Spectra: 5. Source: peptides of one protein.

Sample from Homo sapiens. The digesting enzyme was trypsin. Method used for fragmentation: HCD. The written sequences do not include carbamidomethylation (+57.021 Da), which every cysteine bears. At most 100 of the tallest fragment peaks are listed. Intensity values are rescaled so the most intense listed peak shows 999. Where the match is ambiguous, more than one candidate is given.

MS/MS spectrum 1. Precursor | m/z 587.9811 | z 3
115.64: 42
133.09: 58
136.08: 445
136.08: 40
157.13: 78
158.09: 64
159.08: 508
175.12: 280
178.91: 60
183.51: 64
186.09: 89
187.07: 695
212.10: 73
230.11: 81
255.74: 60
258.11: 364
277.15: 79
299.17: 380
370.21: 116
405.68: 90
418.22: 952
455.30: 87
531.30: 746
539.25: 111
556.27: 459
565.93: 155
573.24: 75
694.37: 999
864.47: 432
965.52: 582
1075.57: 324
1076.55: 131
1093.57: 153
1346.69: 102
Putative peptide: DAALNAIQTGLYIGWR
Confidence: 99%
Next best: none in contention
Peak annotations: 136.08 [Y immonium]; 158.09 [y1-NH3]; 159.08 [a2]; 175.12 [y1]; 186.09 [internal NA]; 187.07 [b2]; 230.11 [a3]; 258.11 [b3]; 277.15 [internal LY]; 299.17 [internal ALN]; 370.21 [internal AALN]; 418.22 [y3]; 531.30 [y4]; 539.25 [b6-NH3]; 556.27 [b6]; 694.37 [y5]; 864.47 [y7]; 965.52 [y8]; 1075.57 [y9-H2O]; 1076.55 [y9-NH3]; 1093.57 [y9]

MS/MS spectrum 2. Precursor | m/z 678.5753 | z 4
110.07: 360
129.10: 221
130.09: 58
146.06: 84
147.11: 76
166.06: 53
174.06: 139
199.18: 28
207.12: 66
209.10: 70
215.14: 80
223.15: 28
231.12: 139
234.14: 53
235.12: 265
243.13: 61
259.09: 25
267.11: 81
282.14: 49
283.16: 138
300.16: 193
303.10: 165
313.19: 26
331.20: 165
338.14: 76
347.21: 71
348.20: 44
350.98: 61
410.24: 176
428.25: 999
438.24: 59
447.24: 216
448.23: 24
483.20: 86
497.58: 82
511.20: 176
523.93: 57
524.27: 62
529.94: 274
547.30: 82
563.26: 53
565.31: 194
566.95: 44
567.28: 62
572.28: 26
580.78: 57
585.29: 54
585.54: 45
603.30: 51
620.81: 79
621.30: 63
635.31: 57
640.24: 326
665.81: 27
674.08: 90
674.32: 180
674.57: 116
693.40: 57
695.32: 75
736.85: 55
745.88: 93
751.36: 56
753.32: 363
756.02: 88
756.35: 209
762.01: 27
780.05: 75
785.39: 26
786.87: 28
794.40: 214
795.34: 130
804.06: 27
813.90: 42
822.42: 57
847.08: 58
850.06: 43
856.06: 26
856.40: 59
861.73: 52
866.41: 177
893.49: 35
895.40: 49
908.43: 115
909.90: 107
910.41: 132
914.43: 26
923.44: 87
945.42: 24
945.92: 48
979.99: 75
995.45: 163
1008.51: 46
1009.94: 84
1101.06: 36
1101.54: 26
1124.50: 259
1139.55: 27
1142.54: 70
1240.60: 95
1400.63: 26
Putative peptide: (+42.01)-MEAHEIIEEPHITMDAEKHPPSK
Confidence: 99%
Next best: none in contention
Peak annotations: 110.07 [H immonium]; 129.10 [y1-H2O]; 130.09 [y1-NH3]; 146.06 [a1]; 147.11 [y1]; 174.06 [b1]; 207.12 [internal PH-CO]; 209.10 [internal AH]; 215.14 [internal IT]; 234.14 [y2]; 235.12 [internal PH]; 243.13 [internal EI]; 259.09 [internal EE]; 267.11 [internal HE]; 282.14 [internal PPS]; 283.16 [y5++]; 303.10 [b2]; 313.19 [y3-H2O]; 331.20 [y3]; 338.14 [internal EAH]; 347.21 [y6++]; 348.20 [internal PHI]; 410.24 [y4-H2O]; 428.25 [y4]; 438.24 [y8-H2O++]; 447.24 [y8++]; 483.20 [a4]; 497.58 [y13+++]; 511.20 [b4]; 529.94 [y14+++]; 547.30 [y5-H2O]; 565.31 [y5]; 585.29 [y20++++]; 585.54 [y20++++ 13C]; 620.81 [y11++]; 635.31 [y22++++]; 640.24 [b5]; 674.08 [p-H2O++++]; 674.32 [p-NH3++++]; 674.57 [p-NH3++++ 13C]; 693.40 [y6]; 695.32 [internal PHITMD]; 745.88 [y13++]; 753.32 [b6]; 762.01 [b19+++]; 780.05 [y20+++]; 785.39 [y14-H2O++]; 786.87 [b13++]; 794.40 [y14++]; 866.41 [b7]; 893.49 [y8]; 909.90 [b15++]; 910.41 [b15++ 13C]; 914.43 [y16-H2O++]; 923.44 [y16++]; 945.42 [b16++]; 945.92 [b16++ 13C]; 979.99 [y17++]; 995.45 [b8]; 1008.51 [y9]; 1009.94 [b17++]; 1101.06 [y19++]; 1124.50 [b9]; 1139.55 [y10]; 1240.60 [y11]

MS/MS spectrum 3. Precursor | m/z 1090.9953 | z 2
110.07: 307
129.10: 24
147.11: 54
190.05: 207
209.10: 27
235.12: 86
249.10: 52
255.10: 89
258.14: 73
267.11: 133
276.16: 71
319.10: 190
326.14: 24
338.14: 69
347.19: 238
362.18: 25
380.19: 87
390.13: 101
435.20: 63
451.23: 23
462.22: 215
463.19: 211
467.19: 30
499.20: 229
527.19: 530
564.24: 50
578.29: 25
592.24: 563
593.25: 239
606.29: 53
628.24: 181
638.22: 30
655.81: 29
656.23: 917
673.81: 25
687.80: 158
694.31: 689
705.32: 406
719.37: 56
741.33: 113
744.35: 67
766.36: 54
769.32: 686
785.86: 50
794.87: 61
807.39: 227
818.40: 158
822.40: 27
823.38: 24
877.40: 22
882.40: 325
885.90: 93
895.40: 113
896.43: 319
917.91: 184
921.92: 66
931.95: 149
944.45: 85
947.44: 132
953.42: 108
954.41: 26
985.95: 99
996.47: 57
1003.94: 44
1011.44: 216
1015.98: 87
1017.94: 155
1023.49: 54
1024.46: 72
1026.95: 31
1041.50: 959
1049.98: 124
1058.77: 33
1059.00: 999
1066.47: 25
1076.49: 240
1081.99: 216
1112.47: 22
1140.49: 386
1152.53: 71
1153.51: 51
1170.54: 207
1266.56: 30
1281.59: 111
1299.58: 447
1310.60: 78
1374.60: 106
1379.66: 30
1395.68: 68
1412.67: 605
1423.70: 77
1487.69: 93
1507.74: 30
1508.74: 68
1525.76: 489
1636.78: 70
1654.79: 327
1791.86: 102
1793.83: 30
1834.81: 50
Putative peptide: (+42.01)-M(+15.99)EAHEIIEEPHITMDAEK
Confidence: 99%
Next best: none in contention
Peak annotations: 110.07 [H immonium]; 129.10 [y1-H2O]; 147.11 [y1]; 190.05 [b1]; 209.10 [internal AH]; 235.12 [internal PH]; 249.10 [internal HE-H2O]; 255.10 [b2-CH4SO]; 258.14 [y2-H2O]; 267.11 [internal HE]; 276.16 [y2]; 319.10 [b2]; 326.14 [b3-CH4SO]; 338.14 [internal EAH]; 347.19 [y3]; 362.18 [internal HEI-H2O]; 380.19 [internal HEI]; 390.13 [b3]; 451.23 [internal AHEI]; 462.22 [y4]; 463.19 [b4-CH4SO]; 499.20 [a4]; 527.19 [b4]; 592.24 [b5-CH4SO]; 593.25 [y5]; 628.24 [a5]; 638.22 [b5-H2O]; 656.23 [b5]; 687.80 [b11++]; 694.31 [y6]; 705.32 [b6-CH4SO]; 741.33 [a6]; 744.35 [b12++]; 769.32 [b6]; 785.86 [b13-H2O++]; 794.87 [b13++]; 807.39 [y7]; 818.40 [b7-CH4SO]; 882.40 [b7]; 896.43 [y15++]; 917.91 [b15++]; 931.95 [y16++]; 944.45 [y8]; 947.44 [b8-CH4SO]; 953.42 [b16++]; 996.47 [y17++]; 1011.44 [b8]; 1017.94 [b17++]; 1023.49 [y9-H2O]; 1041.50 [y9]; 1059.00 [p-CH4SO++]; 1076.49 [b9-CH4SO]; 1081.99 [p-H2O++]; 1140.49 [b9]; 1152.53 [y10-H2O]; 1153.51 [y10-NH3]; 1170.54 [y10]; 1281.59 [y11-H2O]; 1299.58 [y11]; 1310.60 [b11-CH4SO]; 1374.60 [b11]; 1412.67 [y12]; 1487.69 [b12]; 1507.74 [y13-H2O]; 1508.74 [y13-NH3]; 1525.76 [y13]; 1636.78 [y14-H2O]; 1654.79 [y14]; 1791.86 [y15]; 1834.81 [b15]

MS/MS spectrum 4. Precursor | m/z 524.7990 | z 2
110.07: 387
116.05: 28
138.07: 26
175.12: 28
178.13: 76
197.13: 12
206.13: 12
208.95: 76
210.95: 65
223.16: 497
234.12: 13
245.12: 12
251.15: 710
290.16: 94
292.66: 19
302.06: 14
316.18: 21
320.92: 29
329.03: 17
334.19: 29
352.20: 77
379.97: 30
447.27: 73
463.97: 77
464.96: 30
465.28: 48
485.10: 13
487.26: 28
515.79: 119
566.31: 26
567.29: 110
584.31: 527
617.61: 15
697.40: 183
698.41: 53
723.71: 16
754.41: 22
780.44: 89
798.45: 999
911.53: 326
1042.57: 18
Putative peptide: HLTLPPQSR
Confidence: 99%
Next best: none in contention
Peak annotations: 110.07 [H immonium]; 175.12 [y1]; 223.16 [a2]; 245.12 [y2-NH3]; 251.15 [b2]; 292.66 [y5++]; 334.19 [b3-H2O]; 352.20 [b3]; 447.27 [b4-H2O]; 465.28 [b4]; 487.26 [y4]; 515.79 [p-H2O++]; 567.29 [y5-NH3]; 584.31 [y5]; 697.40 [y6]; 780.44 [y7-H2O]; 798.45 [y7]; 911.53 [y8]

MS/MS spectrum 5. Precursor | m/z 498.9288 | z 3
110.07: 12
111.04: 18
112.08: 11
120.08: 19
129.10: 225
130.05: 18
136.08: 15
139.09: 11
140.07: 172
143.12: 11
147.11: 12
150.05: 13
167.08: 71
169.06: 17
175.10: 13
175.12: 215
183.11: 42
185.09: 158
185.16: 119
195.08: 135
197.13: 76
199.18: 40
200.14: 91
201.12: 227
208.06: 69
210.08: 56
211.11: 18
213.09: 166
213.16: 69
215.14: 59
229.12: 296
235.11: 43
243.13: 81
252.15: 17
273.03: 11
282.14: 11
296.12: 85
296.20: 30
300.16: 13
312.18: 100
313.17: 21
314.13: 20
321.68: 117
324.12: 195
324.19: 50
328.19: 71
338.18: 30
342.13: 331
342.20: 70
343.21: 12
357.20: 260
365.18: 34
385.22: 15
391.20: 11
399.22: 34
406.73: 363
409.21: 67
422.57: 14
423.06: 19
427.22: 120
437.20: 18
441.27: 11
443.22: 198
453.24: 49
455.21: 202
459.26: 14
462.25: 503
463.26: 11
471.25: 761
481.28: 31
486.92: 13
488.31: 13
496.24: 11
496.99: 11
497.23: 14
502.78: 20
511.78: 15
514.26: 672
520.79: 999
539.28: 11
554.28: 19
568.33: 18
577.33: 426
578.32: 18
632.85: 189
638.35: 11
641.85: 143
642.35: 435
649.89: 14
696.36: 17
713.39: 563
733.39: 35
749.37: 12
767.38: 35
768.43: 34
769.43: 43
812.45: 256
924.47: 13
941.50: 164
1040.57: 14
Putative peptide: (-17.03)-QTELVEVAKAMHR
Confidence: 99%
Next best: none in contention
Peak annotations: 110.07 [H immonium]; 175.12 [y1]; 185.09 [a2]; 185.16 [internal LV-CO]; 195.08 [b2-H2O]; 200.14 [internal AK]; 201.12 [internal VE-CO]; 211.11 [internal VE-H2O]; 213.09 [b2]; 213.16 [internal LV]; 215.14 [internal EL-CO]; 229.12 [internal VE]; 243.13 [internal EL]; 282.14 [internal EVA-H2O]; 300.16 [internal EVA]; 312.18 [y2]; 313.17 [y5-NH3++]; 314.13 [a3]; 321.68 [y5++]; 324.12 [b3-H2O]; 328.19 [internal VEV]; 342.13 [b3]; 357.20 [y6++]; 385.22 [y10+++]; 399.22 [internal VEVA]; 406.73 [y7++]; 427.22 [a4]; 437.20 [b4-H2O]; 441.27 [internal LVEV]; 443.22 [y3]; 455.21 [b4]; 462.25 [y8-H2O++]; 471.25 [y8++]; 496.24 [y4-H2O]; 497.23 [y4-NH3]; 511.78 [y9-H2O++]; 514.26 [y4]; 520.79 [y9++]; 554.28 [b5]; 568.33 [y10-H2O++]; 577.33 [y10++]; 632.85 [y11-H2O++]; 641.85 [y11++]; 642.35 [y5]; 696.36 [y6-NH3]; 713.39 [y6]; 812.45 [y7]; 924.47 [y8-NH3]; 941.50 [y8]; 1040.57 [y9]

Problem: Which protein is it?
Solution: Protein FAM221B (FAM221B, A6H8Z2).

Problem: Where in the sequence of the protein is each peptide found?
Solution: MEAHEIIEEPHITMDAEK (1-18), MEAHEIIEEPHITMDAEKHPPSK (1-23), HLTLPPQSR (105-113), QTELVEVAKAMHR (211-223), DAALNAIQTGLYIGWR (239-254).

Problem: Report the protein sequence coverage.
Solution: Coverage: 61 of 402 residues, 15%.